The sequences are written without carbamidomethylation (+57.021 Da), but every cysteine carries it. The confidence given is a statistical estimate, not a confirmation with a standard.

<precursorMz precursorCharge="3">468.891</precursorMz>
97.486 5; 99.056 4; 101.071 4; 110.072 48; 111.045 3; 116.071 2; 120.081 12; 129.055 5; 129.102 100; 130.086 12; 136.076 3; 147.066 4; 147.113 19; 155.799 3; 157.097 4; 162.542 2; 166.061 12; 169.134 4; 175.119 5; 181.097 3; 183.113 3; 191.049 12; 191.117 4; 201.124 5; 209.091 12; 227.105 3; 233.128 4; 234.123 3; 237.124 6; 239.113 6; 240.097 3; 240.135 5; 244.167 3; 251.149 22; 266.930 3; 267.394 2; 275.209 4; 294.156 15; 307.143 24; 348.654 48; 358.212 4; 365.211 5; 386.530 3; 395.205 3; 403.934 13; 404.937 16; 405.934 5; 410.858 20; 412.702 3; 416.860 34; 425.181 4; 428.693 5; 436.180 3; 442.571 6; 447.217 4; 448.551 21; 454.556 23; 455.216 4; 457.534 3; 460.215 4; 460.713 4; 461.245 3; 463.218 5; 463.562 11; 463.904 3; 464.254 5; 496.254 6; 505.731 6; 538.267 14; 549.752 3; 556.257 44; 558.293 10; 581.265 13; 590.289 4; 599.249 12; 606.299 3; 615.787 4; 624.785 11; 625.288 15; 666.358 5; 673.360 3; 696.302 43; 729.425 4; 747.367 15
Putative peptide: [Carbamyl]-LHTGEKPYECK
ID confidence: 50%
Next best: [Carbamyl]-IHTGEKPYECK, probability 50%
The sequence fits with Ile and with Leu.
Observed mass: 1403.651 Da
Explained peaks, taking the likeliest candidate: [(110.072, "immonium H"), (129.102, "a1"), (130.086, "y1-NH3"), (136.076, "immonium Y"), (147.113, "y1"), (157.097, "b1"), (239.113, "internal-HT"), (294.156, "b2"), (307.143, "y2"), (348.654, "y5^2"), (395.205, "b3"), (412.702, "y6^2"), (416.860, "y10^3"), (425.181, "internal-HTGE"), (463.218, "precursor-NH3^3"), (505.731, "y8^2"), (556.257, "y9^2"), (581.265, "b5"), (599.249, "y4"), (615.787, "y10-H2O^2"), (624.785, "y10^2"), (625.288, "y10^2 isotope"), (696.302, "y5")]

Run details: The sample is from Homo sapiens. Recorded for this sample: strain: U2OS; extract: His10-SUMO-2 conjugate purification (denaturing). For digestion, trypsin was used. The method of fragmentation was HCD.